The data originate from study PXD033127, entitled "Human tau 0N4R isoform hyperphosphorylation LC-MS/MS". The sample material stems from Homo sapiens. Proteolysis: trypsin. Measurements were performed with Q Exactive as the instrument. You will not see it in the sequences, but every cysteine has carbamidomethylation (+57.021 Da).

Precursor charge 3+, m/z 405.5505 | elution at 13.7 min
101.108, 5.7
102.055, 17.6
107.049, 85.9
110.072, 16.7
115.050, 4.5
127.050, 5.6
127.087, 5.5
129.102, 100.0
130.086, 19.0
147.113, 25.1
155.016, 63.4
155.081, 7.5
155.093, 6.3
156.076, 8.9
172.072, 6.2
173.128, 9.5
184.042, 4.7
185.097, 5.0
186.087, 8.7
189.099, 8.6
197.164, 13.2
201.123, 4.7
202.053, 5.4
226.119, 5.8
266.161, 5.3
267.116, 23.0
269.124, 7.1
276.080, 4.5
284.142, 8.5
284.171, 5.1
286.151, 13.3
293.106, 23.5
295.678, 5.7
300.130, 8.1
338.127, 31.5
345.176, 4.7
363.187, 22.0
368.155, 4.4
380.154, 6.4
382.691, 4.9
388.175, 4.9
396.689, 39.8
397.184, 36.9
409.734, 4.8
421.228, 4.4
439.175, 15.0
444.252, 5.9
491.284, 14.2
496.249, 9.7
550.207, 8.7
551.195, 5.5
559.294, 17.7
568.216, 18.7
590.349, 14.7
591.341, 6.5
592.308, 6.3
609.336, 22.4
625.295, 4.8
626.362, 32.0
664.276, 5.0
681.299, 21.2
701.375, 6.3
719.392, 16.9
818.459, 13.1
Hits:
#1 PGGGQVEVKSEK (secure)
Matched intensity: 40%
Bond coverage: 9 of 11
Protein match: Microtubule-associated protein tau (MAPT, P10636)
Position in protein: 649-660
Protein's organism: Homo sapiens
Order taken from the database: S10-E11
Ion assignments: y1-18 129.102 | b5 397.184 | y1 147.113 | y3 363.187 | y1-17 130.086 | y11^2 559.294 | imm. E 102.055 | y6 719.392 | y5 590.349 | y4 491.284 | y7 818.459 | b6 496.249 | internal GGGQ 300.130 | b2 155.081 | b4 269.124 | b5-17 380.154 | y6-18 701.375 | internal GGG 172.072 | imm. K 101.108 | y5^2 295.678 | a2 127.087 | b7 625.295 | y7^2 409.734 | y3-18 345.176